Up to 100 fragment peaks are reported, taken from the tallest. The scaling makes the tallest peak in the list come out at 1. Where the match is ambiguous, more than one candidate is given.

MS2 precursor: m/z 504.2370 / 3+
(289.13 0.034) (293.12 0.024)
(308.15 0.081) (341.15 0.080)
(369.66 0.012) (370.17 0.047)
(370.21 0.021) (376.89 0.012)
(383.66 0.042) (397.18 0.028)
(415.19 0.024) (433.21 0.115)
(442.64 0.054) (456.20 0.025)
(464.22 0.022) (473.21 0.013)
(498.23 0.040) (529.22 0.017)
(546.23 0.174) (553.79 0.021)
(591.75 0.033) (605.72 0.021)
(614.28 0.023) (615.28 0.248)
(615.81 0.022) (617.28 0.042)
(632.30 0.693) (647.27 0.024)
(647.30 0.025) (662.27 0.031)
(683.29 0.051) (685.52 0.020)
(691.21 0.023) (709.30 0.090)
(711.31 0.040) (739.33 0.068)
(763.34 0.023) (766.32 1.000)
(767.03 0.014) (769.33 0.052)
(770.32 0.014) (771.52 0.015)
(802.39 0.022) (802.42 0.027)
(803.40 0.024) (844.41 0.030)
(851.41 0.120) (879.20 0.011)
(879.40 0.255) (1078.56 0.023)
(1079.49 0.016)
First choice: MREEYGIQAEER, probability 0.90
Molecular formula: C62H99N19O23S; Calculated mass: 1509.6882 Da; Mass error: +0.6 ppm; Share of listed intensity explained: 71%; From protein: Synemin (SYNM, O15061)
Marked peaks:
  293.12 int. EY
  370.21 int. GIQA
  383.66 b6²⁺
  433.21 y3
  498.23 p-H2O³⁺
  546.23 b4
  614.28 y5-H2O
  615.28 y5-NH3
  632.30 y5
  709.30 b5
  766.32 b6
  851.41 a7
  879.40 b7

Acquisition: The sample comes from Homo sapiens. Tissue ground in liquid nitrogen, lysed in Triton X-100 buffer with protease inhibitors, acetone precipitated, trypsin digested, reduced and alkylated, desalted on Strata X SPE; Khib peptide enrichment for the modification analysis; timsTOF Pro LC-MS/MS. Protease: trypsin. MS/MS acquired on timsTOF Pro. Peaks come from MaxQuant's processed lists, in which most multiply charged fragments are given as 1+.